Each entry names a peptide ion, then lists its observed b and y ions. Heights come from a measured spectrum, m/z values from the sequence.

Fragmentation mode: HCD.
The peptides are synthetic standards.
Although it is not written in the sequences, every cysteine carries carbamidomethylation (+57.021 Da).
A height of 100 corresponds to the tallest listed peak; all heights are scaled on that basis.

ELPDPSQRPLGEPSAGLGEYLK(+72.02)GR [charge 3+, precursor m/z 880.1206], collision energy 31
175.119,21.33 <y1>
232.140,3.82 <y2>
243.134,15.32 <b2>
273.174,2.79 <y4^2>
354.706,3.61 <y5^2>
419.227,0.78 <y6^2>
432.257,7.22 <y3>
462.233,1.15 <b8^2>
545.341,7.32 <y4>
552.266,0.39 <b5>
639.298,0.53 <b6>
660.351,23.91 <y12^2>
708.404,21.36 <y5>
752.376,1.48 <b14^2>
767.357,8.60 <b7>
816.405,6.12 <b16^2>
837.446,5.13 <y6>
858.452,9.03 <y16^2>
894.468,39.40 <y7>
901.458,1.37 <b18^2>
923.458,0.69 <b8>
936.502,3.64 <y17^2>
1000.532,4.87 <y18^2>
1007.552,7.49 <y8>
1044.048,2.41 <y19^2>
1064.573,14.40 <y9>
1092.574,100.00 <y20^2>
1135.611,1.32 <y10>
1150.088,6.09 <y21^2>
1198.614,28.44 <y22^2>
1222.643,13.33 <y11>
1319.695,14.14 <y12>
1416.712,0.42 <b13>
1448.738,2.61 <y13>
1574.781,0.38 <b15>
1715.896,0.96 <y16>

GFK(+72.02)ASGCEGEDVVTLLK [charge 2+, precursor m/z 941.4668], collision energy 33
147.113,23.82 <y1>
205.097,18.90 <b2>
260.197,28.78 <y2>
373.281,10.53 <y3>
405.213,100.00 <b3>
474.329,35.72 <y4>
476.250,15.95 <b4>
563.282,3.41 <b5>
573.397,20.40 <y5>
620.304,3.85 <b6>
672.465,14.33 <y6>
787.492,7.31 <y7>
973.556,26.56 <y9>
1102.599,13.33 <y10>
1319.651,12.48 <y12>

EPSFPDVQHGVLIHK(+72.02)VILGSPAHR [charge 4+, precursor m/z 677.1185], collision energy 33
175.119,18.32 <y1>
227.103,2.27 <b2>
240.638,13.15 <y4^2>
284.154,1.73 <y5^2>
312.178,3.55 <y2>
312.664,1.74 <y6^2>
369.206,2.78 <y7^2>
383.215,4.70 <y3>
461.203,1.10 <b4>
480.268,28.12 <y4>
567.300,15.80 <y5>
575.341,4.66 <y10^2>
602.688,3.28 <y16^3>
624.321,100.00 <y6>
643.870,20.15 <y11^2>
645.374,1.92 <y17^3>
678.397,5.26 <y18^3>
700.412,4.27 <y12^2>
716.739,5.08 <y19^3>
737.405,73.93 <y7>
749.090,66.16 <y20^3>
756.954,3.96 <y13^2>
772.351,1.39 <b7>
778.896,1.47 <b14^2>
798.113,4.98 <y21^3>
806.488,2.72 <y14^2>
827.124,4.90 <y22^3>
834.999,20.84 <y15^2>
844.452,3.89 <b23^3>
850.489,80.37 <y8>
859.475,2.01 <y23^3>
903.529,27.17 <y16^2>
949.558,56.84 <y9>
967.558,7.43 <y17^2>
1017.092,4.07 <y18^2>
1074.605,3.93 <y19^2>
1113.599,15.32 <b20^2>
1123.132,5.98 <y20^2>
1149.674,23.30 <y10>
1286.733,9.54 <y11>
1399.817,1.76 <y12>
1512.901,1.60 <y13>
1668.991,1.26 <y15>

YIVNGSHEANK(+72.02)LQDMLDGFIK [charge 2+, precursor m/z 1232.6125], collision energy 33
147.113,56.84 <y1>
260.197,48.58 <y2>
277.155,64.16 <b2>
407.265,10.13 <y3>
464.287,100.00 <y4>
579.314,39.79 <y5>
692.398,12.94 <y6>
823.438,45.83 <y7>
915.956,18.62 <y15^2>
938.465,21.86 <y8>
987.983,17.93 <y17^2>
1066.524,20.74 <y9>
1179.608,38.67 <y10>
1379.724,11.25 <y11>
1493.767,15.34 <y12>
1564.804,25.07 <y13>
1693.847,23.65 <y14>

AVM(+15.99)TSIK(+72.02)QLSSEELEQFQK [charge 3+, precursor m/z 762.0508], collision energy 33
147.113,46.02 <y1>
171.113,32.86 <b2>
275.171,28.66 <y2>
318.148,46.97 <b3>
410.218,31.25 <b7^2>
419.196,22.00 <b4>
422.240,66.26 <y3>
474.247,6.21 <b8^2>
506.228,22.92 <b5>
530.789,5.55 <b9^2>
550.298,50.39 <y4>
619.312,27.29 <b6>
679.341,67.53 <y5>
792.425,59.67 <y6>
819.428,35.42 <b7>
921.468,57.62 <y7>
947.487,36.77 <b8>
1050.510,34.03 <y8>
1060.571,11.87 <b9>
1137.542,73.05 <y9>
1224.574,100.00 <y10>
1337.658,26.71 <y11>
1465.717,6.09 <y12>

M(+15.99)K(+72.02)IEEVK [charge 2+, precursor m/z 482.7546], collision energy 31
147.113,100.00 <y1>
246.181,42.60 <y2>
295.646,1.08 <b4^2>
348.159,19.56 <b2>
375.224,18.32 <y3>
409.702,1.29 <b6^2>
461.243,46.14 <b3>
504.266,30.32 <y4>
590.285,6.05 <b4>
617.350,49.54 <y5>
719.328,16.25 <b5>
817.467,4.35 <y6>
818.396,37.40 <b6>

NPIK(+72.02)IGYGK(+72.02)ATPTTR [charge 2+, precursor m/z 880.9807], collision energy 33
175.119,8.07 <y1>
212.103,11.63 <b2>
325.187,32.62 <b3>
474.267,22.55 <y4>
525.303,27.71 <b4>
575.315,5.24 <y5>
638.387,4.83 <b5>
646.352,8.41 <y6>
695.409,2.72 <b6>
823.959,2.36 <y14^2>
846.468,3.70 <y7>
903.489,26.20 <y8>
1066.553,15.15 <y9>
1123.574,100.00 <y10>
1236.658,68.12 <y11>
1436.774,46.36 <y12>
1549.858,5.47 <y13>